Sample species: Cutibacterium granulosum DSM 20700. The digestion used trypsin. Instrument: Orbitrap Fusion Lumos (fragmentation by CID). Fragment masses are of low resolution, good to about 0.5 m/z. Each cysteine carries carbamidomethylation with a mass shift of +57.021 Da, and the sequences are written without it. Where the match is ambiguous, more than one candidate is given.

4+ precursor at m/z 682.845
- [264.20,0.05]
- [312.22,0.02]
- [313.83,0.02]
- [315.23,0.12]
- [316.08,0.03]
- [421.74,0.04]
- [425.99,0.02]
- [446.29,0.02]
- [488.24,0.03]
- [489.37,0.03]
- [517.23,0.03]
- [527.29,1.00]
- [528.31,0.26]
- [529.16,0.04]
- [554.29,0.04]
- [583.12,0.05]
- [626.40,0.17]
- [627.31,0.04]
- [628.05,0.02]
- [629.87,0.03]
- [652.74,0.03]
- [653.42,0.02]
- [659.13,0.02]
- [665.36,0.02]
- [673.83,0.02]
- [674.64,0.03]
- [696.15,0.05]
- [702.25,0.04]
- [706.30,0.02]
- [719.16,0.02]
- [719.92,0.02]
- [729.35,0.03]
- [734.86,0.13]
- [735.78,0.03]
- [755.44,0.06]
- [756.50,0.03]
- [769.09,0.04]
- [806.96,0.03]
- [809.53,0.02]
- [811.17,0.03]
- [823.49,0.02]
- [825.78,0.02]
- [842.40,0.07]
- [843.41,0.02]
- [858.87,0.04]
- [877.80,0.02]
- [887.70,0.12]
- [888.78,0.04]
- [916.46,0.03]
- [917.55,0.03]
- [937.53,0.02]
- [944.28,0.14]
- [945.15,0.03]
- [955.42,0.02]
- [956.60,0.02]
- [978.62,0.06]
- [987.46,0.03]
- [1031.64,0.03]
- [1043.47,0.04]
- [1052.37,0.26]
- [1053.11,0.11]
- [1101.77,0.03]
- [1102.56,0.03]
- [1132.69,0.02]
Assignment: VGAAVEHALEESWGHSLLSEVPDPAK
Conf.: 99%
Modifications: none
Molecular formula: C121H186N32O40
Calculated monoisotopic mass: 2727.3504 Da
Backbone bonds with an ion: 5 of 25
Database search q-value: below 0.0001
Species: Cutibacterium granulosum
Measured neutral mass: 2727.351 Da
Order taken from the database: V1-L17, V21-D23, P24-K26
What each peak is: {"315.23": "y3+", "421.74": "y8++", "527.29": "y5+ or b6+", "626.40": "y6+", "627.31": "y6+ isotope", "734.86": "y20+++ or b21+++", "755.44": "y7+", "756.50": "y7+ isotope", "842.40": "y8+", "843.41": "y8+ isotope", "887.70": "b17++", "937.53": "y9-H2O+", "944.28": "b18++", "987.46": "b19++", "1052.37": "b20++"}